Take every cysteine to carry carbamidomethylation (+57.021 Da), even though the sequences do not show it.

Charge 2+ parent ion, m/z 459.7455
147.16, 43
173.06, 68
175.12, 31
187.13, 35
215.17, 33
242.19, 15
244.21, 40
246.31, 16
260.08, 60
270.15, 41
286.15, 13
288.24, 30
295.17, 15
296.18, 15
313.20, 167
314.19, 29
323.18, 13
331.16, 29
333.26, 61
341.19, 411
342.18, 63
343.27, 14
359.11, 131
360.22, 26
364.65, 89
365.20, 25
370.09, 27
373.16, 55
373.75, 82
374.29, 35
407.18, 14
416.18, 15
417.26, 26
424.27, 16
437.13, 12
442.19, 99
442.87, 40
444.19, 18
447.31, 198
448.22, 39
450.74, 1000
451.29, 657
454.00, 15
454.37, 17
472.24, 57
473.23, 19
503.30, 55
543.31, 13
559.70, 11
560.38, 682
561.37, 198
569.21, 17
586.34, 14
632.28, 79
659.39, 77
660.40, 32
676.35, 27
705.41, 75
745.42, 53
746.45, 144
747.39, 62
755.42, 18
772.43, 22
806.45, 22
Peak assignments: 147.16 (y1); 333.26 (y3); 447.31 (y4); 560.38 (y5); 659.39 (y6); 746.45 (y7); 373.75 (y7(2+)); 173.06 (b2); 260.08 (b3); 359.11 (b4); 472.24 (b5); 772.43 (b8); 364.65 (y7-18(2+)); 341.19 (b4-18); 331.16 (a4); 450.74 (prec-18(2+)); 360.22 (b4 iso1); 448.22 (y4 iso1); 473.23 (b5 iso1); 561.37 (y5 iso1); 660.40 (y6 iso1); 747.39 (y7 iso1)
Proposed peptides:
- GDSVLNSVK, 99%
Mods: none
Chemical formula: C38H67N11O15
Monoisotopic mass: 917.4818 Da
Mass error: -5.8 ppm
Share of listed intensity explained: 64%
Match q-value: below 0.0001
Taxon: Prymnesium parvum

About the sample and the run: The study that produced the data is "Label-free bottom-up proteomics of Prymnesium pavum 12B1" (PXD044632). Sample from Prymnesium parvum. Sample details: strain: 12B1; material: lyophilized cell pellet; extract: tryptic peptides (urea/SDS lysate). Enzymatic digestion was performed using trypsin. Spectra were acquired by CID fragmentation; the instrument was Orbitrap Fusion. Low-resolution MS/MS; allow 0.5 m/z on fragment masses.